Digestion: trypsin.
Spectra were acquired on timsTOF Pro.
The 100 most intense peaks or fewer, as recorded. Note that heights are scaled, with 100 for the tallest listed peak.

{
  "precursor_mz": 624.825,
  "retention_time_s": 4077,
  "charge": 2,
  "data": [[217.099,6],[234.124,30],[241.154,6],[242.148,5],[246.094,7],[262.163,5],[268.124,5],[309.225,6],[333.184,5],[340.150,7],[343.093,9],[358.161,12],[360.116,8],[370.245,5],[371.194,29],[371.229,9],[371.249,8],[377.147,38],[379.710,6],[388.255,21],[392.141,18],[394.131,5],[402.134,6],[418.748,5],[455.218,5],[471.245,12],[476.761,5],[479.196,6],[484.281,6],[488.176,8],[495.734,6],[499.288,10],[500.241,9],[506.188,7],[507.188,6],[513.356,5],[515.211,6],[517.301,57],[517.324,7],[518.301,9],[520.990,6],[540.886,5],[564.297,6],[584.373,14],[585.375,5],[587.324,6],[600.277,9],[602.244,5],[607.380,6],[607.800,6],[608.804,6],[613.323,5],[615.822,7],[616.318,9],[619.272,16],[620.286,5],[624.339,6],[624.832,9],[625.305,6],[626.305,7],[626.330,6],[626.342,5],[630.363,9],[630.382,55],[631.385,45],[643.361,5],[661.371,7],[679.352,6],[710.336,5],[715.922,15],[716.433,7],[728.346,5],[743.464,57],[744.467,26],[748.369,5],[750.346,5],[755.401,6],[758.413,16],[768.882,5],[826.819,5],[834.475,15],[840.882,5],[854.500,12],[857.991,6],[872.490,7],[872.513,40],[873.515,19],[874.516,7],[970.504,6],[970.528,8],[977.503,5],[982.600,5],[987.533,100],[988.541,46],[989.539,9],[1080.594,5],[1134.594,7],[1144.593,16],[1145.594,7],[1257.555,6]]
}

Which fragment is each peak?
388.255 y3+ +QIK, 517.301 y4+ +E, 630.382 y5+ +I, 743.464 y6+ +I, 872.513 y7+ +E, 987.533 y8+ +D, 1134.594 y9+ +F, 377.147 b3+ +NFD, 506.188 b4+ +E, 619.272 b5+ +I, 370.245 y3-H2O+, 371.229 y3-NH3+, 499.288 y4-H2O+, 854.500 y7-H2O+, 970.504 y8-NH3+, 360.116 b3-NH3+, 488.176 b4-H2O+, 602.244 b5-NH3+, 234.124 a2+, 615.822 parent-H2O++, 616.318 parent-NH3++, 242.148 QI internal, 340.150 DEI-H2O internal, 358.161 DEI internal, 371.194 IEQ internal, 471.245 DEII internal, 518.301 y4+ isotope, 631.385 y5+ isotope, 744.467 y6+ isotope, 873.515 y7+ isotope, 874.516 y7+ 2nd isotope, 988.541 y8+ isotope, 989.539 y8+ 2nd isotope

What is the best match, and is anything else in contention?
NFDEIIEQIK (confidence 99%)

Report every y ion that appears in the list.
y3, y4, y5, y6, y7, y8 and y9.

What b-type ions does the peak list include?
b3, b4 and b5.

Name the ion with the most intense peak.
m/z 987.533 corresponds to y8+, i.e. the last 8 residues (DEIIEQIK), charge 1+.

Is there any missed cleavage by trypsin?
Missed cleavages: none.